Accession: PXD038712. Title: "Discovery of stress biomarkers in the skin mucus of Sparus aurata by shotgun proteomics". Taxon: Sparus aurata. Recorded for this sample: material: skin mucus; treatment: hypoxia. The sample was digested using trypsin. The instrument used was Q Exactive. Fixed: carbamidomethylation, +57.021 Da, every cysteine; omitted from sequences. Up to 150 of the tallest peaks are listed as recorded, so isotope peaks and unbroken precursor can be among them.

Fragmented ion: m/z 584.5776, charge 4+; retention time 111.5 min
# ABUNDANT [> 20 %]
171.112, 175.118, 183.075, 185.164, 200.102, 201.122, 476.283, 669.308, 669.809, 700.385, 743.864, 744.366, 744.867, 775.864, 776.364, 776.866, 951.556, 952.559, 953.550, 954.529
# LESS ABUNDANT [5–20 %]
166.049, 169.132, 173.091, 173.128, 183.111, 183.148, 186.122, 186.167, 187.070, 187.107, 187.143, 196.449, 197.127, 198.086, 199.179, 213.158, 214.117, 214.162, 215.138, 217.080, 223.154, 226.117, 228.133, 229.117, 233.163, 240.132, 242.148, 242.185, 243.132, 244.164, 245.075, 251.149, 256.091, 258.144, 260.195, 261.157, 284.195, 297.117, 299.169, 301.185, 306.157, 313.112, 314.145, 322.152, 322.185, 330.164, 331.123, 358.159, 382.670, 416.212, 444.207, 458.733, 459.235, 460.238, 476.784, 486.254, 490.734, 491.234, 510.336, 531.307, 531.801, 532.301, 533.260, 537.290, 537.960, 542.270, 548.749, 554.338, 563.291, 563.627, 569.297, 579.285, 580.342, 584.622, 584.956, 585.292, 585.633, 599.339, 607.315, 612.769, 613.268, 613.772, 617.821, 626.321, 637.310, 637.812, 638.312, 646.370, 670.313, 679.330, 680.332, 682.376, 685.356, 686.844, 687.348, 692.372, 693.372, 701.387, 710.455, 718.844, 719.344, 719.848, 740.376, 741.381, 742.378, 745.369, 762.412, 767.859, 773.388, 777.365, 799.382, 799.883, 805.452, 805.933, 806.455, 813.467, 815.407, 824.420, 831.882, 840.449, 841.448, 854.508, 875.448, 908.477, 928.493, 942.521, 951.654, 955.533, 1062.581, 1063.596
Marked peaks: 260.20 is y2; 187.14 is y3++; 510.34 is y4; 710.46 is y6; 854.51 is y8; 951.56 is y9; 476.28 is y9++; 242.19 is b2; 486.25 is b4; 599.34 is b5; 700.39 is b6; 813.47 is b7; 928.49 is b8; 1062.58 is y10-NH3; 531.31 is y10-H2O++; 531.80 is y10-NH3++; 682.38 is b6-H2O; 563.29 is b11-H2O++; 240.13 is internal-SGI-H2O; 258.14 is internal-SGI; 299.17 is internal-GIQ; 330.16 is internal-TLD; 331.12 is internal-DASG; 358.16 is internal-DEL; 579.29 is internal-PGSTVH; 476.78 is y9++ isotope; 532.30 is y10-NH3++ isotope; 701.39 is b6 isotope; 952.56 is y9 isotope
Sequences that fit:
#1 LKDELTLDASGIQPGSTVHILK (almost certain)
Mass error: +0.8 ppm
Bonds covered: 12 of 21
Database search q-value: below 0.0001
Measured neutral mass: 2334.281 Da
Stretches of unproven order: L1-K2, D3-E4, A9-Q13, G15-S16, T17-V18, L21-K22